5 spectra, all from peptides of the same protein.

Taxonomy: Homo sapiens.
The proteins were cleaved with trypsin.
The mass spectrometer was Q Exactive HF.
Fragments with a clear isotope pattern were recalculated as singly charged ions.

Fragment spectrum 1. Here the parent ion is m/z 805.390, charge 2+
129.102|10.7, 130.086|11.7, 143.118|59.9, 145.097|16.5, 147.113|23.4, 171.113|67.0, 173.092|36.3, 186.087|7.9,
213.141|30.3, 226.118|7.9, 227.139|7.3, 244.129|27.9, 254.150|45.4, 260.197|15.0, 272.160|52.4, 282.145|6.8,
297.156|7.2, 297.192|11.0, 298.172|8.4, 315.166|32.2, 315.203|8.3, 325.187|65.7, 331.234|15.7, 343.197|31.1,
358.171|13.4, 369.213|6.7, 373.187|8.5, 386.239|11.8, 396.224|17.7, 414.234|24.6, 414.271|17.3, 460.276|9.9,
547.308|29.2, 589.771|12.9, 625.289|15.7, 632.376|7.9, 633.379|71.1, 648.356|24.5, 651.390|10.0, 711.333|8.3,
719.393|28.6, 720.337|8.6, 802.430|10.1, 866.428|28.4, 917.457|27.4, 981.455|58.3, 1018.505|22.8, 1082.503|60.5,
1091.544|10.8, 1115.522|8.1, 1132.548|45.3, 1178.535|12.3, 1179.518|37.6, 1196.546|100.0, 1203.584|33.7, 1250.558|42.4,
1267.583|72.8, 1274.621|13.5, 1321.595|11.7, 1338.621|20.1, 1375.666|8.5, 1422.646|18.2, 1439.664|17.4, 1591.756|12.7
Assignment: AVTAANTDM(ox)ATSEALK (0.99)
Annotated peaks: {"1196.546": "y11", "1267.583": "y12", "171.113": "b2", "325.187": "b4-18", "1082.503": "y10", "143.118": "a2", "981.455": "y9", "272.160": "b3", "254.150": "b3-18", "1132.548": "y11-64", "1250.558": "y12-17", "1179.518": "y11-17", "173.092": "internal TA", "1203.584": "y12-64", "343.197": "b4", "547.308": "y5", "719.393": "y7", "866.428": "y8", "244.129": "internal TAA", "917.457": "y9-64", "414.234": "b5", "648.356": "y6", "147.113": "y1", "1018.505": "y10-64", "1338.621": "y13", "1422.646": "y14-17", "396.224": "b5-18", "1439.664": "y14", "145.097": "internal TA-28", "625.289": "y12-18^2+", "331.234": "y3", "260.197": "y2", "1274.621": "y13-64", "358.171": "internal TAAN", "589.771": "y11-18^2+", "1178.535": "y11-18", "386.239": "a5", "1321.595": "y13-17", "130.086": "y1-17", "129.102": "y1-18", "802.430": "y8-64", "460.276": "y4", "720.337": "y14^2+", "1375.666": "y14-64", "711.333": "y14-18^2+", "315.203": "a4", "226.118": "internal TAA-18", "186.087": "internal AN"}

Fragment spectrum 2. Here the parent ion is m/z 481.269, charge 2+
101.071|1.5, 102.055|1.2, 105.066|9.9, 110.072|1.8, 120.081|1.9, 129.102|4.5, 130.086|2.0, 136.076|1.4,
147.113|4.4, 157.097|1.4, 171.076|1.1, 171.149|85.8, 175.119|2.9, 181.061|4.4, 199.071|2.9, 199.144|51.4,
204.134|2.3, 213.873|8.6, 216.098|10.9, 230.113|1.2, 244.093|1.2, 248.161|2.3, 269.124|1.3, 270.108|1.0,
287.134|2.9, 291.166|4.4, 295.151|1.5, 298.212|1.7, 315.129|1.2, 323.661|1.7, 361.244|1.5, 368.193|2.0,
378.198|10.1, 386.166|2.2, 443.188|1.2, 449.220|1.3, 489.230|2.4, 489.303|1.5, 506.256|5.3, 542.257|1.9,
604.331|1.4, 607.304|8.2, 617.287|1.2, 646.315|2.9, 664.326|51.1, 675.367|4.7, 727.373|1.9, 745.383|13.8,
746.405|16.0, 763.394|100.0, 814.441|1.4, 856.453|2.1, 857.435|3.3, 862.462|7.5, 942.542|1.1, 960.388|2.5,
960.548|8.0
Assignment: VVVGTQSSGK (0.99)
Annotated peaks: {"763.394": "y8", "171.149": "a2", "199.144": "b2", "664.326": "y7", "745.383": "y8-18", "216.098": "internal QS", "378.198": "y4", "607.304": "y6", "862.462": "y9", "506.256": "y5", "129.102": "y1-18", "147.113": "y1", "291.166": "y3", "287.134": "internal GTQ", "646.315": "y7-18", "489.230": "y5-17", "204.134": "y2", "130.086": "y1-17", "298.212": "b3", "323.661": "y7-18^2+", "101.071": "immonium Q", "295.151": "y6-18^2+", "157.097": "internal VG", "269.124": "internal GTQ-18", "230.113": "internal TQ"}

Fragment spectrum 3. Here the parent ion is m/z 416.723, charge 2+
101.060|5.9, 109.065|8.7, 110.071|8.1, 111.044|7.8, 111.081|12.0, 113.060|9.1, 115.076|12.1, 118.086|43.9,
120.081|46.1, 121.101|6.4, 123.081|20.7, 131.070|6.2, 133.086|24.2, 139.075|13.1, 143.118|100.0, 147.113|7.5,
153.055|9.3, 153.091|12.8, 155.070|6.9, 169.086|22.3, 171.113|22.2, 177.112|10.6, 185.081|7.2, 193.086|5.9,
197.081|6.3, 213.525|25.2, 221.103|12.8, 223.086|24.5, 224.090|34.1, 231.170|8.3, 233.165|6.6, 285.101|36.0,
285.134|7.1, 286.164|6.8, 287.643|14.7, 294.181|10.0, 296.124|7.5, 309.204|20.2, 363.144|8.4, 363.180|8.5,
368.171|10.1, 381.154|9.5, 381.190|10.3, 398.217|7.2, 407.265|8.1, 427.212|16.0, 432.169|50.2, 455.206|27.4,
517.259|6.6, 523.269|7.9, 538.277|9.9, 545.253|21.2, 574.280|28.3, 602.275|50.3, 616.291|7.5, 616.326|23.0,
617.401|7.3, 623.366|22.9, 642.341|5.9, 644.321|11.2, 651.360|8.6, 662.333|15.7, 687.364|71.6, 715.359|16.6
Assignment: AVM(ox)HFLV (0.90)
Annotated peaks: {"143.118": "a2", "687.364": "a6", "602.275": "b5", "432.169": "internal M(ox)HF", "120.081": "immonium F", "118.086": "y1", "574.280": "a5", "455.206": "b4", "171.113": "b2", "545.253": "internal M(ox)HFL", "715.359": "b6", "427.212": "a4", "662.333": "y5", "538.277": "b5-64", "651.360": "b6-64", "231.170": "y2", "110.071": "immonium H", "398.217": "internal HFL"}

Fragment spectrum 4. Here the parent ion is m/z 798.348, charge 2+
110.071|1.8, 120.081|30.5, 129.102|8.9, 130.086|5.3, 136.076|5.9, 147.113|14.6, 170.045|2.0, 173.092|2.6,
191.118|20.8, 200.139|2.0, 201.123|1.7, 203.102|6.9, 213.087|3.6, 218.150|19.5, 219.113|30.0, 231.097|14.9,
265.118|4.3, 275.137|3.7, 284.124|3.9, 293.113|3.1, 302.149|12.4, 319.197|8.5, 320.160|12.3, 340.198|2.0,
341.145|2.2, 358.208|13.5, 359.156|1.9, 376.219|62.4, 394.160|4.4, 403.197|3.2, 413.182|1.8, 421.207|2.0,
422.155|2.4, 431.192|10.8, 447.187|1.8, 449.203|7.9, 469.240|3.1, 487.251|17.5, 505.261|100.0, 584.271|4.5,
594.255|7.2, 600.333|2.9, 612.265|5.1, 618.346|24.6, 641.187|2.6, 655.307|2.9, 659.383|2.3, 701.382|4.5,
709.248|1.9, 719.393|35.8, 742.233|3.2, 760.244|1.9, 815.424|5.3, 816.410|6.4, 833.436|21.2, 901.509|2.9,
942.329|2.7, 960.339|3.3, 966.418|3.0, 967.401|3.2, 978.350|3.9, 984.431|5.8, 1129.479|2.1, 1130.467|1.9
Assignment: FATEYC(triox)NTIEGTAK (0.90)
Annotated peaks: {"505.261": "y5", "376.219": "y4", "719.393": "y7", "120.081": "immonium F", "219.113": "b2", "618.346": "y6", "833.436": "y8", "191.118": "a2", "218.150": "y2", "487.251": "y5-18", "231.097": "internal TE", "147.113": "y1", "358.208": "y4-18", "302.149": "b3-18", "320.160": "b3", "431.192": "b4-18", "129.102": "y1-18", "319.197": "y3", "449.203": "b4", "594.255": "b5-18", "203.102": "internal TE-28", "816.410": "y8-17", "136.076": "immonium Y", "984.431": "y9", "130.086": "y1-17", "815.424": "y8-18", "612.265": "b5", "584.271": "a5", "701.382": "y7-18", "394.160": "internal TEY", "265.118": "internal EY-28", "978.350": "b8", "213.087": "internal TE-18", "960.339": "b8-18", "967.401": "y9-17", "293.113": "internal EY", "966.418": "y9-18", "600.333": "y6-18", "173.092": "internal AT", "1129.479": "y10-18", "421.207": "a4", "200.139": "y2-18", "1130.467": "y10-17", "359.156": "internal EGTA", "201.123": "y2-17"}

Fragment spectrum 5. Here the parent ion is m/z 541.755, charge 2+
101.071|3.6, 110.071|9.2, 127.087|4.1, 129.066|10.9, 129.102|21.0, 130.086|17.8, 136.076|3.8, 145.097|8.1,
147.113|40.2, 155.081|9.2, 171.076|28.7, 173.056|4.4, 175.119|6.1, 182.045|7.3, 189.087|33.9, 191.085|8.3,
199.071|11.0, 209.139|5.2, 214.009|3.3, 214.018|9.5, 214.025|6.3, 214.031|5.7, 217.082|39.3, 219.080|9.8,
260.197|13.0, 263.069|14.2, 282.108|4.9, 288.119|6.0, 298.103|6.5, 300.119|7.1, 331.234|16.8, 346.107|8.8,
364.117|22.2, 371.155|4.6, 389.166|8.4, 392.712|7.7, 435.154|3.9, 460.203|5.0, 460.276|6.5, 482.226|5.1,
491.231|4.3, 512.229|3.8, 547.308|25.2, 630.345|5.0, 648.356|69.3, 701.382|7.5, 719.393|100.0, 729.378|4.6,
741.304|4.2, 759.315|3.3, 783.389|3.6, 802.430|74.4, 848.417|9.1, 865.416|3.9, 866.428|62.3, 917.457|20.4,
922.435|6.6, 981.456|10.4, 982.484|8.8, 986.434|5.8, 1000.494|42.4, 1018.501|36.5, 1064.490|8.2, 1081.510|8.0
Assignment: TDM(ox)ATSEALK (0.99)
Annotated peaks: {"719.393": "y7", "802.430": "y8-64", "648.356": "y6", "866.428": "y8", "147.113": "y1", "217.082": "b2", "189.087": "a2", "547.308": "y5", "364.117": "b3", "129.102": "y1-18", "917.457": "y9-64", "130.086": "y1-17", "331.234": "y3", "263.069": "internal DM(ox)", "260.197": "y2", "199.071": "b2-18", "981.456": "y9", "219.080": "internal M(ox)A", "848.417": "y8-18", "346.107": "b3-18", "389.166": "internal ATSE", "191.085": "internal M(ox)A-28", "701.382": "y7-18", "300.119": "b3-64", "460.276": "y4", "288.119": "internal SEA", "482.226": "y9-18^2+", "630.345": "y6-18", "371.155": "b4-64", "491.231": "y9^2+", "435.154": "b4", "759.315": "b8-64"}

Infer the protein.
Dynamin-1-like protein (DNM1L, O00429).

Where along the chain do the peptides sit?
VVVGTQSSGK (29-38), AVTAANTDMATSEALK (183-198), TDMATSEALK (189-198), FATEYCNTIEGTAK (340-353), AVMHFLV (669-675).

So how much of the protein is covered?
They cover 6% of the protein, 47 of its 736 residues.